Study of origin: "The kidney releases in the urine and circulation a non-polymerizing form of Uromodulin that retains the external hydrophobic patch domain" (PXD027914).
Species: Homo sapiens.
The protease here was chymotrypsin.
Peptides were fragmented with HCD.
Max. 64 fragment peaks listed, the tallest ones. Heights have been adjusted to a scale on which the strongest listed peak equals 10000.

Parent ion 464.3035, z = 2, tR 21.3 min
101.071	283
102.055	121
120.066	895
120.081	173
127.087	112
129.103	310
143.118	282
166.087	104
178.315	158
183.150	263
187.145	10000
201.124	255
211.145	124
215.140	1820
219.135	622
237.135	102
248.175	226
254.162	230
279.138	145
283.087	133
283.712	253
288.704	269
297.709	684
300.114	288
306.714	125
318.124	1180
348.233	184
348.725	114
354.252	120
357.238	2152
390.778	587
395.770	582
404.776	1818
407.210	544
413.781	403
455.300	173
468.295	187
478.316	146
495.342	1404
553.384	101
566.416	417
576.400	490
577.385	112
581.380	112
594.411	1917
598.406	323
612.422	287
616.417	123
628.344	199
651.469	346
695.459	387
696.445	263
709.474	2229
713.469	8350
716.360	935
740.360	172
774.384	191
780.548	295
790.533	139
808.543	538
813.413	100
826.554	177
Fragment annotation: 120.066 = y1, 219.135 = y2, 616.417 = y5, 713.469 = y6, 357.238 = y6++, 826.554 = y7, 413.781 = y7++, 215.140 = b2, 468.295 = b4, 581.380 = b5, 709.474 = b6, 808.543 = b7, 404.776 = b7++, 102.055 = y1-H2O, 201.124 = y2-H2O, 598.406 = y5-H2O, 695.459 = y6-H2O, 696.445 = y6-NH3, 348.233 = y6-H2O++, 348.725 = y6-NH3++, 790.533 = b7-H2O, 395.770 = b7-H2O++, 187.145 = a2, 553.384 = a5, 780.548 = a7, 455.300 = precursor-H2O++, 183.150 = int LP-CO, 211.145 = int LP, 254.162 = int PR, 495.342 = int PRIK, 594.411 = int PRIKV
Proposed peptides:
#1 TLPRIKVT, probability 0.99
Modifications: none
Chemical formula: C42H78N12O11
Calculated mass: 926.5913 Da
Error: +1.2 ppm
Bond coverage: 7 of 7
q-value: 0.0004
Protein match: Plasma protease C1 inhibitor (SERPING1, P05155)
Species: Homo sapiens
Measured neutral mass: 926.592 Da